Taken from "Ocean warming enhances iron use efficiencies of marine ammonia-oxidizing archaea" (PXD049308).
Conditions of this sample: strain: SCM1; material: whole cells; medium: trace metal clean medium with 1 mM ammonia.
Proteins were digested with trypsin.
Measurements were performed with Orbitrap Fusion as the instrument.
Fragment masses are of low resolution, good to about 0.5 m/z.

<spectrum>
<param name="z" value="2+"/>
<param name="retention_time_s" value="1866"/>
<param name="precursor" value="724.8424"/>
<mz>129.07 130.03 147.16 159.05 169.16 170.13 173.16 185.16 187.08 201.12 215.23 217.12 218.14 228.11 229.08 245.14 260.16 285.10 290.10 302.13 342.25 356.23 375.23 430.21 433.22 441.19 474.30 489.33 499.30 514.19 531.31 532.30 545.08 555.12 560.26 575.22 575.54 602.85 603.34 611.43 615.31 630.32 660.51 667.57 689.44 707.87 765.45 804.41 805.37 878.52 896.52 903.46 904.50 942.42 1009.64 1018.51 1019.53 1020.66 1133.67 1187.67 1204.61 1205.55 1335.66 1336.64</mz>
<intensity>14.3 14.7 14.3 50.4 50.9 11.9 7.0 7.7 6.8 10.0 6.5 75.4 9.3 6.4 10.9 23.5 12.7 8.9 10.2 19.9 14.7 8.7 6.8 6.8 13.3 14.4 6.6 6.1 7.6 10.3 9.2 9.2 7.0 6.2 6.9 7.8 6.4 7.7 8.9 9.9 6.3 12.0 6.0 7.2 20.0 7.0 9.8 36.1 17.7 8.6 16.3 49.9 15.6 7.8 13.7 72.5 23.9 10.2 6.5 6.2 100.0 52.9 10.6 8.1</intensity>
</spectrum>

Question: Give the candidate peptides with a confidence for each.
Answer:
#1 IMWDVDNAEDLK: 99%

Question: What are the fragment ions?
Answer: {"y1-H2O": 129.07, "y1-NH3": 130.03, "y1": 147.16, "imm. W": 159.05, "a2": 217.12, "b2-NH3": 228.11, "b2": 245.14, "y2": 260.16, "y3": 375.23, "y5": 575.22, "y10(2+)": 602.85, "y6": 689.44, "y7": 804.41, "y7 isotope": 805.37, "y8": 903.46, "y8 isotope": 904.50, "y9": 1018.51, "y9 isotope": 1019.53, "y10-NH3": 1187.67, "y10": 1204.61, "y10 isotope": 1205.55, "y11": 1335.66, "y11 isotope": 1336.64}

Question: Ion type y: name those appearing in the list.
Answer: y1, y2, y3, y5, y6, y7, y8, y9, y10 and y11.

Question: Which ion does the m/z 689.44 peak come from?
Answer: Peak m/z 689.44 -> y6: the last 6 residues (NAEDLK), charge 1+.